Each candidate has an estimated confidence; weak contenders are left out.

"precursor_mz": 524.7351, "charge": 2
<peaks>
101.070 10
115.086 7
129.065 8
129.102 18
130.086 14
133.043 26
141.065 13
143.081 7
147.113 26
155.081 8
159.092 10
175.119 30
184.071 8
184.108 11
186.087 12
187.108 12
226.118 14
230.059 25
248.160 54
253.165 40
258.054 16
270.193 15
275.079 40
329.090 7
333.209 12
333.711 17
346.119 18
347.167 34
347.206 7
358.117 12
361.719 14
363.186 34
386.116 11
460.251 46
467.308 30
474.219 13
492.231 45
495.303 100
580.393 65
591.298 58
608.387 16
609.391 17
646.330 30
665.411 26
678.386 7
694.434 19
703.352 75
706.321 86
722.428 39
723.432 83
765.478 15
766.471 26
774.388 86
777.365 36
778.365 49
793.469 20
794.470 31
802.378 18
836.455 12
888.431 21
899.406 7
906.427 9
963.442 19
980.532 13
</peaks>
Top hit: C(+57.02)NAGWIGDR
Chance of being right: 0.99
Molecular formula: C43H65N15O14S
Theoretical neutral mass: 1047.4556 Da
Precursor mass error: +0.0 ppm
Intensity explained: 26%
Bond coverage: 7 of 8
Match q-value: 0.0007
Measured neutral mass: 1047.456 Da
Order not shown by the fragments: G7-D8
Peak labels: 133.04: a1, 159.09: imm(W), 175.12: y1, 258.05: b2-NH3, 275.08: b2, 329.09: b3-NH3, 346.12: b3, 347.17: y3, 386.12: b4-NH3, 460.25: y4, 646.33: y5, 703.35: y6, 774.39: y7, 888.43: y8
Looks chimeric with: LRPGALGGAADVEDTK, 3+, precursor 523.95. Ions: 147.11: y1, 248.16: y2, 270.19: b2, 363.19: y3, 492.23: y4, 495.30: b5, 591.30: y5, 608.39: b6, 665.41: b7, 706.32: y6, 722.43: b8, 777.37: y7, 793.47: b9

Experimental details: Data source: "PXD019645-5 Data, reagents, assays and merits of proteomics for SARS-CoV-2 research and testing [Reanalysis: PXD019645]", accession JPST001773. Deep-scale proteomes of cell line models used in SARS-CoV-2 research (Calu-3, Caco-2, ACE2-transfected A549, Vero E6) and proteome changes upon viral infection of Vero E6 cells, reanalysed here. Digestion: trypsin. Data acquired on Orbitrap Fusion Lumos.